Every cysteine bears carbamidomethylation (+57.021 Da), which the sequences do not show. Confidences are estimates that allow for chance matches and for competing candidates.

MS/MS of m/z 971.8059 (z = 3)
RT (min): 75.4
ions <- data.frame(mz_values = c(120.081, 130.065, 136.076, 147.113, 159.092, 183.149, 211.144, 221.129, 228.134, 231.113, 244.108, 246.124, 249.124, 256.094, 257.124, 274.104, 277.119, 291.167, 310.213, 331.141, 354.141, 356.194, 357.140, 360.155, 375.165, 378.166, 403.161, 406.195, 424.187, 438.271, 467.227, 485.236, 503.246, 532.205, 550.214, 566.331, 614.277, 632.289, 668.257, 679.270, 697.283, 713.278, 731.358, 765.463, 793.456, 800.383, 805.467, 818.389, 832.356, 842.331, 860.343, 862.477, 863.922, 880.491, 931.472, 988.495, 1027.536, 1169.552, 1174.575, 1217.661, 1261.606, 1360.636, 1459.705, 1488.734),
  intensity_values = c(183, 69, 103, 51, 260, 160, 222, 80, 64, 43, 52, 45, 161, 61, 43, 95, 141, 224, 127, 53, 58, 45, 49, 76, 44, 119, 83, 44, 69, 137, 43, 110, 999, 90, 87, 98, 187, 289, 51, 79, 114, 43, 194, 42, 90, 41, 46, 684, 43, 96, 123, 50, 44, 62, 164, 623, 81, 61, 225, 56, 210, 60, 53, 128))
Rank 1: GDTFEFYPLVQQGGLSWGISVEPDGSK
Match probability: 99%
Molecular formula: C133H193N31O43
Theoretical neutral mass: 2912.3869 Da
Matched intensity: 90%
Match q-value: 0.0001
Measured neutral mass: 2912.396 Da
Residues whose order the peaks leave open: G1-T3, F4-E5, P8-V10, G13-L15, G25-S26
Fragment assignments: y5 503.246, y8 818.389, y10 988.495, y6 632.289, immonium W 159.092, y11 1174.575, y3 291.167, int. PL 211.144, y12 1261.606, y7 731.358, y6-H2O 614.277, immonium F 120.081, y9 931.472, int. TF 249.124, int. PL-CO 183.149, int. FE 277.119, int. PLVQ 438.271, y15 1488.734, int. PLV 310.213, b7 860.343, int. TFE 378.166, b6 697.283, y5-H2O 485.236, immonium Y 136.076, int. PLVQQ 566.331, b7-H2O 842.331, b3 274.104, b5-H2O 532.205, b5 550.214, b4-H2O 403.161, y20^2 1027.536, int. TF-CO 221.129, b6-H2O 679.270, int. TFE-H2O 360.155, int. FEF 424.187, int. VQ 228.134, b10 1169.552, b3-H2O 256.094, int. SWG 331.141, int. WG 244.108, y1 147.113, int. PDGS 357.140, int. VQQ 356.194, y4 406.195, y17-H2O^2 863.922, int. QQ 257.124, a7 832.356, int. TF-H2O 231.113, y8-H2O 800.383

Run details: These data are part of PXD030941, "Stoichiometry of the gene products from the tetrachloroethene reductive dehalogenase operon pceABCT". Sample source (organism): Dehalobacter restrictus. Peptides were produced with trypsin as the protease. Instrument used: Orbitrap Exploris 480. Fragmentation used: HCD.